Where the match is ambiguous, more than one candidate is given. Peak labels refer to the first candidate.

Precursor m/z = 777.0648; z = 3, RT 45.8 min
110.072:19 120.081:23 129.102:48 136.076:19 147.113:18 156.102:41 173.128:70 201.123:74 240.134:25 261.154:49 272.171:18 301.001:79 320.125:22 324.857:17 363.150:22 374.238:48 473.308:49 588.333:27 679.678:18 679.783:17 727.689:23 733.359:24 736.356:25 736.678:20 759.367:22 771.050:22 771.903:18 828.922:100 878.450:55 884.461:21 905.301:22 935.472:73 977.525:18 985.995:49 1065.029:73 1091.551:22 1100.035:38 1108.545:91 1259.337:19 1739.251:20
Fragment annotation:
y1: 147.11
y2: 261.15
y3: 374.24
y4: 473.31
y5: 588.33
y8: 977.53
y12++: 771.90
y13++: 828.92
y14++: 878.45
y15++: 935.47
y16++: 986.00
y18++: 1065.03
y19++: 1108.55
b2: 201.12
y1-H2O: 129.10
y19-NH3++: 1100.04
b3-H2O: 240.13
a2: 173.13
precursor-H2O+++: 771.05
imm(H): 110.07
imm(F): 120.08
Ranking:
1. LSGTTNVNNK[+72.0211]HNFEIDVLNK [85%]
Modifications: lactylation on K10 | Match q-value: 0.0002 | Protein match: Apolipophorins (LOC113210405, A0A9C6UD72) | Order not shown by the fragments: G3-T4, N9-N12, F13-I15

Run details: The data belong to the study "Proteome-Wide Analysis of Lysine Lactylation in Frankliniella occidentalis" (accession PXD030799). Sample origin: Frankliniella sp. BIOUG14947-G11. Enzyme: trypsin. Tandem mass spectra were obtained on Q Exactive HF by means of HCD fragmentation.